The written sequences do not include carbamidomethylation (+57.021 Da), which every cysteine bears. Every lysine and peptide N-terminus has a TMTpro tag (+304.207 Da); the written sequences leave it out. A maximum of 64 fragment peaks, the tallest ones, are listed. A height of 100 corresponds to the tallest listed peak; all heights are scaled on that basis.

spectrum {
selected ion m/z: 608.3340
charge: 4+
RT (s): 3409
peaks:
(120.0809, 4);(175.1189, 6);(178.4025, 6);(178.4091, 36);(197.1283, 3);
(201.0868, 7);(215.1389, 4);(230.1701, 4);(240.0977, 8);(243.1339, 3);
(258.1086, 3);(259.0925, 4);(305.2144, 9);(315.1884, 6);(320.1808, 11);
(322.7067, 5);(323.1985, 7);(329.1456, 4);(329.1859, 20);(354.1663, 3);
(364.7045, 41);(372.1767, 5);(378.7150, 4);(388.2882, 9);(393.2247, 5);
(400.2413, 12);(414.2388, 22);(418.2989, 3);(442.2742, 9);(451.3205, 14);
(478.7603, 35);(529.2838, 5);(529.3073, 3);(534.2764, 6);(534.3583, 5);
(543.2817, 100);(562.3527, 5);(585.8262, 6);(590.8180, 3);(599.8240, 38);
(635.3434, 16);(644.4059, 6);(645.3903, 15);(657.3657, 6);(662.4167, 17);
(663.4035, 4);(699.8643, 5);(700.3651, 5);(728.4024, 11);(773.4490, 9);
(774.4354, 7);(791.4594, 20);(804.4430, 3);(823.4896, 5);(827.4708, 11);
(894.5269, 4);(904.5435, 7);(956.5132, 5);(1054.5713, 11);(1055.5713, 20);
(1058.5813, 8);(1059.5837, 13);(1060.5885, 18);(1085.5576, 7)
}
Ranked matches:
1. HSQAVEELAEQLEQT[-18.0106]K	0.90
Modified residues: dehydration on T15; Share of listed intensity explained: 72%; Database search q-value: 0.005; Species: Homo sapiens; Neutral mass: 2429.307 Da
Assigned peaks: 201.0868 internal AE; 215.1389 internal EL-CO; 240.0977 internal EQ-H2O; 243.1339 internal EL; 258.1086 internal EQ; 259.0925 internal EE; 305.2144 intact tag; 320.1808 b3-H2O++; 322.7067 y3-H2O++; 323.1985 y3-NH3++; 329.1456 internal AEQ; 329.1859 b3++; 354.1663 internal EEL-H2O; 364.7045 b4++; 372.1767 internal EEL; 414.2388 b5++; 442.2742 b1; 451.3205 y1; 478.7603 b6++; 529.3073 b2; 534.2764 b7-H2O++; 534.3583 y2; 543.2817 b7++; 590.8180 b8-H2O++; 599.8240 b8++; 635.3434 b9++; 644.4059 y3-H2O; 645.3903 y3-NH3; 657.3657 b3; 662.4167 y3; 699.8643 b10++; 700.3651 b10++ M+1; 728.4024 b4; 773.4490 y4-H2O; 774.4354 y4-NH3; 791.4594 y4; 827.4708 b5; 904.5435 y5; 956.5132 b6; 1085.5576 b7

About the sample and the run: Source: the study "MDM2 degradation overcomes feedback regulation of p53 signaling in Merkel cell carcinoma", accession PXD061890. Biological source: Homo sapiens. For digestion, trypsin was used. MS2 spectra: HCD, acquired on Orbitrap Fusion Lumos.